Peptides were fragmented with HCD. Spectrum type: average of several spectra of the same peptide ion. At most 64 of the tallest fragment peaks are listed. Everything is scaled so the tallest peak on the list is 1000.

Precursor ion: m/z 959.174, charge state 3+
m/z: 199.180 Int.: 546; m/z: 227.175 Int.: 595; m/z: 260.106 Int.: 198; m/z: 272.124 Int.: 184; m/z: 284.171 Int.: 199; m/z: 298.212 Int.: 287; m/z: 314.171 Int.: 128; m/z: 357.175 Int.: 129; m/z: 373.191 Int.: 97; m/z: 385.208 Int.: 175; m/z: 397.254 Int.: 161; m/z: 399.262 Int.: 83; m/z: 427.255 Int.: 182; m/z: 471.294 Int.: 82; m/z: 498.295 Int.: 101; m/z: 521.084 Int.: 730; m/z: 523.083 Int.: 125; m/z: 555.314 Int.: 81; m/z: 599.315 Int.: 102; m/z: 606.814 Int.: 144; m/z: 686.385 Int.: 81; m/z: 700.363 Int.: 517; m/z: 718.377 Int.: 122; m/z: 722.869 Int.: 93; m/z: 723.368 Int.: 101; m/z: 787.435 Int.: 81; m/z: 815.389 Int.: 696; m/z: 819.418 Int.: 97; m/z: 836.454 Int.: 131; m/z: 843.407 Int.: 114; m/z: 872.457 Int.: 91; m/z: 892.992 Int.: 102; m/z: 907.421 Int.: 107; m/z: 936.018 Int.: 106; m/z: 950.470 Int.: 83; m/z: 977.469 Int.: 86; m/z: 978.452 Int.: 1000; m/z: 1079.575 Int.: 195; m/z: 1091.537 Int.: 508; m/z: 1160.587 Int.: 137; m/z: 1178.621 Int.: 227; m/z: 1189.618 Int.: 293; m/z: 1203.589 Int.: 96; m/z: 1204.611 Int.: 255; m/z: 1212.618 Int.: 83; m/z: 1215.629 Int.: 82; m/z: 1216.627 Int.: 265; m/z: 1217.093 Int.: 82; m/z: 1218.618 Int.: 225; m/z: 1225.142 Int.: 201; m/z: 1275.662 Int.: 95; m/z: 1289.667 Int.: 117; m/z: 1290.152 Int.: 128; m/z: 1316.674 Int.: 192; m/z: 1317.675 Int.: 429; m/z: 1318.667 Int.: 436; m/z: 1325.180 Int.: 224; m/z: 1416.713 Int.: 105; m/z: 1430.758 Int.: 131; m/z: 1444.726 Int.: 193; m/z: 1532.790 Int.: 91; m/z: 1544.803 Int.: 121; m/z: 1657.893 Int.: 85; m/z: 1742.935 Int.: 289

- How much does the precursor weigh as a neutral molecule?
  Neutral mass = 3 × (m/z − 1.00728) = 2874.500 Da.

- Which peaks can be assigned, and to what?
  a2 (199.180) | b2 (227.175) | AEA internal (272.124) | y2 (284.171) | b3 (298.212) | LAE internal (314.171) | LAEA internal (385.208) | y3 (397.254) | a4 (399.262) | b4 (427.255) | b5 (498.295) | b6 (555.314) | y5 (599.315) | b12-H2O 2+ (606.814) | y6 (700.363) | b7 (718.377) | y7 (815.389) | b8 (819.418) | b16 2+ (836.454) | b9-H2O (872.457) | b17 2+ (892.992) | y16 2+ (936.018) | y8 (978.452) | y19 2+ (1079.575) | y9 (1091.537) | y21 2+ (1189.618) | y10 (1204.611) | b12-H2O (1212.618) | y22-NH3 2+ (1216.627) | y22 2+ (1225.142) | y23 2+ (1289.667) | y23 2+ iso1 (1290.152) | y24-NH3 2+ (1316.674) | y11 (1318.667) | y24 2+ (1325.180) | y13 (1532.790) | y15 (1742.935)

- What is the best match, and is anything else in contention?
  - LLAEAGYTADKPLTINLLYN(deam)TSDLHK [very strong, 99%]

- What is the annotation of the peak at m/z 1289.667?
  The ion at m/z 1289.667 is y23 2+, corresponding to the last 23 residues (EAGYTADKPLTINLLYNTSDLHK), charge 2+.

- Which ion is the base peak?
  m/z 978.452 is identified as y8, representing the last 8 residues (YNTSDLHK), charge 1+.

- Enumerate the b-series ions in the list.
  b2, b3, b4, b5, b6, b7, b8, b16 and b17.

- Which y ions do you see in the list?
  y2, y3, y5, y6, y7, y8, y9, y10, y11, y13, y15, y16, y19, y21, y22, y23 and y24.